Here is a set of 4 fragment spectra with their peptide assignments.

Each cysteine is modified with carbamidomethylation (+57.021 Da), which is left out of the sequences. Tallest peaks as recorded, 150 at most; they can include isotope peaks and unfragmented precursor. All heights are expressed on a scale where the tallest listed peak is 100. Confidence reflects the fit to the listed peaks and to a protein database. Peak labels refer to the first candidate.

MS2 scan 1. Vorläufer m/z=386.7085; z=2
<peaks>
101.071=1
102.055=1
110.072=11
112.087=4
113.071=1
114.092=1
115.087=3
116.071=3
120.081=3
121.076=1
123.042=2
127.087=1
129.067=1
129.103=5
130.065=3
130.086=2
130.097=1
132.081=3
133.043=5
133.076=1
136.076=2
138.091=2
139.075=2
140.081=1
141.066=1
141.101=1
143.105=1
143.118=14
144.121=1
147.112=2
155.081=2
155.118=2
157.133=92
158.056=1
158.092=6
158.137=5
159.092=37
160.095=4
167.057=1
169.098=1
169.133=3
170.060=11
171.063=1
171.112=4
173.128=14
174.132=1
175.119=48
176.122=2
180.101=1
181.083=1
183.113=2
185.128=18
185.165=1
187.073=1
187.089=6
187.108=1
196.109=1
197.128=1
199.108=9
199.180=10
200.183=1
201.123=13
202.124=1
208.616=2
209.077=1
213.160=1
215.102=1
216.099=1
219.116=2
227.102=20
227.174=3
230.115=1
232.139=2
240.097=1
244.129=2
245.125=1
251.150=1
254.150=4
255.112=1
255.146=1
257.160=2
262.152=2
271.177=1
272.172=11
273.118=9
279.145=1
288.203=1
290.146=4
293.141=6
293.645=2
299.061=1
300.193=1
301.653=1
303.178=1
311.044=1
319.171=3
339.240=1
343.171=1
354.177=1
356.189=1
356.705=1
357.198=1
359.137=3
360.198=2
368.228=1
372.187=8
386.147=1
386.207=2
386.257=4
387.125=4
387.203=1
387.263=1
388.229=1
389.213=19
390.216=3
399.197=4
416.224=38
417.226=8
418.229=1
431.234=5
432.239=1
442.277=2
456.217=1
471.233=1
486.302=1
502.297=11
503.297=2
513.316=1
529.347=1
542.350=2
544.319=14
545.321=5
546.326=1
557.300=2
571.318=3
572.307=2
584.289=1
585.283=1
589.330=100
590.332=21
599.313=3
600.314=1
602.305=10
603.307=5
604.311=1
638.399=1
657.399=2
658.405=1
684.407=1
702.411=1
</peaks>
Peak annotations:
y1	175.119
y4	416.224
imm W	159.092
a2	272.172
y4 isotope	417.226
y1-NH3	158.092
imm R-NH3	112.087
imm W isotope	160.095
y4-NH3	399.197
y3	319.171
y1 isotope	176.122
y4 2+	208.616
y2	262.152
y5-NH3	456.217
y4 2nd isotope	418.229
b3	357.198
y2-NH3	245.125
Interpretation: WLGPGSR [highly likely, 90%]
Mods: none
Theoretical neutral mass: 771.4028 Da
Precursor error: -0.4 ppm
Intensity explained: 22%
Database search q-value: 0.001

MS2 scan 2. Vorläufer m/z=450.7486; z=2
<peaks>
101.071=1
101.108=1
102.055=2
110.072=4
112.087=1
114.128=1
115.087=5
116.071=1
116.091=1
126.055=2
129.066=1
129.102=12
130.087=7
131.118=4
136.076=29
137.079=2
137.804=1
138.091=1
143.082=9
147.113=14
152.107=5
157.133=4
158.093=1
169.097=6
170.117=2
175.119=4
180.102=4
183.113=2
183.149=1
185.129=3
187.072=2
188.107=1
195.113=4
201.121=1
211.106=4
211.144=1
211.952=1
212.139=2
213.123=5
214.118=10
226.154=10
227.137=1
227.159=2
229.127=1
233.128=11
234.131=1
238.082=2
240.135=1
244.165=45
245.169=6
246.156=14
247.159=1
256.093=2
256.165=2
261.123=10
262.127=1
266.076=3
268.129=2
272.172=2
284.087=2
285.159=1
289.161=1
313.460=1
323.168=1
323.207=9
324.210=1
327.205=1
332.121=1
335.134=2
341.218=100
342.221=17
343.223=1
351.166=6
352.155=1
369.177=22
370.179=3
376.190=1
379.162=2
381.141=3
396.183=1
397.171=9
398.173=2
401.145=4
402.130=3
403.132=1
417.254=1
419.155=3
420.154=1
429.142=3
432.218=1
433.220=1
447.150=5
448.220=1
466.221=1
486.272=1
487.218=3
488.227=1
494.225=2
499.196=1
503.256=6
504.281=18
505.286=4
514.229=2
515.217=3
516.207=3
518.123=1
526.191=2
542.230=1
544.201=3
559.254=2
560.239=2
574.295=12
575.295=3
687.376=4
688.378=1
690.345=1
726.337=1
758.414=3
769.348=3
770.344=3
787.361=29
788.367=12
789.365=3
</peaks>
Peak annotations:
y2	246.156
y6	574.295
b3	214.118
b2	143.082
y5	503.256
a2	115.087
y1	175.119
y7	687.376
y6 isotope	575.295
y8	758.414
y4	432.218
y7 isotope	688.378
y1-NH3	158.093
y2-NH3	229.127
imm R-NH3	112.087
y2 isotope	247.159
b4	327.205
a2 isotope	116.091
Interpretation: AAALAAADAR [highly likely, 90%]
Mods: none
Theoretical neutral mass: 899.4825 Da
Precursor error: +0.2 ppm
Intensity explained: 13%
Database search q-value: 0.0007

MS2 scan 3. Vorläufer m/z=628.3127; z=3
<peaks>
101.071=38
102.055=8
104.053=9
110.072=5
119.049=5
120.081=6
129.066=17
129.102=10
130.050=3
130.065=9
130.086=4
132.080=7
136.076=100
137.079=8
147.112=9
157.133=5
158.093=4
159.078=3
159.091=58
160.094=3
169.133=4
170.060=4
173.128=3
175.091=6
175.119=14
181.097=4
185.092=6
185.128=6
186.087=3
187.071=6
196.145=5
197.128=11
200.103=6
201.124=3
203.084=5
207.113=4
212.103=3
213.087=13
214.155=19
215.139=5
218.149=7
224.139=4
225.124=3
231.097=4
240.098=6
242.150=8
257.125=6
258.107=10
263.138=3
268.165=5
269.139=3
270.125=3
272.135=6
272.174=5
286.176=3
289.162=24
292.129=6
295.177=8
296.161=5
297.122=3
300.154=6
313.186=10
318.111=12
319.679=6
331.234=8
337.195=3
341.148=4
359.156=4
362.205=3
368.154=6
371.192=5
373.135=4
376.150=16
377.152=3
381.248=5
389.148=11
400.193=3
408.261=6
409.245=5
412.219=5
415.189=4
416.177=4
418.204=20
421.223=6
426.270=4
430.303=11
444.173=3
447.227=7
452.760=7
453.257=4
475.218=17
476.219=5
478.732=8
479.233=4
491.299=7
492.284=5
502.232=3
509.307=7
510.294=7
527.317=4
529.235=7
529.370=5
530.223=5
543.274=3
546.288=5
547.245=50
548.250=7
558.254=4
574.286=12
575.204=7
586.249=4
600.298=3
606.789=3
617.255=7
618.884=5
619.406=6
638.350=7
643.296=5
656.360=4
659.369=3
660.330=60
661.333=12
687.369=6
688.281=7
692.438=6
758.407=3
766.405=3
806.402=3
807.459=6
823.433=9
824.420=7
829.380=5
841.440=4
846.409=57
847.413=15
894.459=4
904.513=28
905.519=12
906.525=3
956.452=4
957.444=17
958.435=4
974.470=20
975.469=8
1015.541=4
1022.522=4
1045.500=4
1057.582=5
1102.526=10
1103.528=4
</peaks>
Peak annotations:
imm Y	136.076
imm Q	101.071
y8	904.513
internal PDYV	475.218
internal PDY	376.150
b3	318.111
internal PDYVV	574.286
y8 isotope	905.519
b4	389.148
y4	430.303
internal ADA	258.107
y1-H2O	129.102
y1	147.112
imm M	104.053
y3	331.234
imm Y isotope	137.079
b6	617.255
y8 2+	452.760
y2	218.149
y7	807.459
y6	692.438
a2	175.091
internal DAI	300.154
internal PDYVVL	687.369
internal PDYV isotope	476.219
internal ADAI	371.192
b2	203.084
y5	529.370
y9-NH3	1015.541
y8 2+ isotope	453.257
y1-NH3	130.086
internal YVV	362.205
y2-NH3	201.124
b5	502.232
internal PDY isotope	377.152
y8 2nd isotope	906.525
Interpretation: MADAIDAYQPDYVVLAK [almost certain, 99%]
Mods: none
Theoretical neutral mass: 1881.9183 Da
Precursor error: -1.1 ppm
Intensity explained: 31%
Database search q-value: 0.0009

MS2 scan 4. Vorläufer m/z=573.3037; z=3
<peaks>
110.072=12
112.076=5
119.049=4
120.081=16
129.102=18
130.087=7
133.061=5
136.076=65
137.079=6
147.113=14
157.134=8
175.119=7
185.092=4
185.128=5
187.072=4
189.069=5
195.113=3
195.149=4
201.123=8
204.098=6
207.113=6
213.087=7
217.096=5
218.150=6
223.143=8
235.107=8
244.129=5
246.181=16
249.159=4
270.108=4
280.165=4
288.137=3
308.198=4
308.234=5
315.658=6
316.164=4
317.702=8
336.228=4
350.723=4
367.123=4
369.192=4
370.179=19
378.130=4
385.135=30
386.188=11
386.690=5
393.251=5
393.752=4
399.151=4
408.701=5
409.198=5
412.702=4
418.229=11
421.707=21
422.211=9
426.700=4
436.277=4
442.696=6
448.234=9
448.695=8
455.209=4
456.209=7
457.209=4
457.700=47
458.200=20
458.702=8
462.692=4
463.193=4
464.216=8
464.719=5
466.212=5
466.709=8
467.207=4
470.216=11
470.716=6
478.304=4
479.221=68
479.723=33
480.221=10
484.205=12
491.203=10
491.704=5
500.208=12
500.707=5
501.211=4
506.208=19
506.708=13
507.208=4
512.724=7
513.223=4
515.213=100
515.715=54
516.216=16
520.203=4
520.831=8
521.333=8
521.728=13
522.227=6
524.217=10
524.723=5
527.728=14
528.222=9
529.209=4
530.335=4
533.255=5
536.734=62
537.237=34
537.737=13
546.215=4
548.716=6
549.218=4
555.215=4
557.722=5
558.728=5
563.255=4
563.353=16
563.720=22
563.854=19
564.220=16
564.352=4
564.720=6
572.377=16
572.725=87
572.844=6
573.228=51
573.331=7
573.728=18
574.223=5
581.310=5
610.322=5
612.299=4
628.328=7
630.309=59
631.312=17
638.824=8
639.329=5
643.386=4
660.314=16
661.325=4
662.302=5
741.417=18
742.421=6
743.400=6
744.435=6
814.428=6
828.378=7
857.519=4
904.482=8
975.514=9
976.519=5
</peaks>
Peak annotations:
imm Y	136.076
y6	630.309
internal PDGD	385.135
y1-H2O	129.102
b7	741.417
y6 isotope	631.312
y2	246.181
y1	147.113
internal PDGDV	484.205
y4	418.229
b9	975.514
b8	904.482
y1-NH3	130.087
b6	628.328
y6 2+	315.658
b7 isotope	742.421
imm Y isotope	137.079
y7	743.400
y8	814.428
b9 isotope	976.519
b2	244.129
y5	533.255
b6-H2O	610.322
y6-H2O	612.299
internal PDG	270.108
Interpretation: KDPSLSLYAIPDGDVK [almost certain, 99%]
Mods: none
Theoretical neutral mass: 1716.8934 Da
Precursor error: -2.4 ppm
Intensity explained: 20%
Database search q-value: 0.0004

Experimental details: The peptides result from digestion with trypsin. Fragmentation by HCD; spectra measured on Q Exactive HF.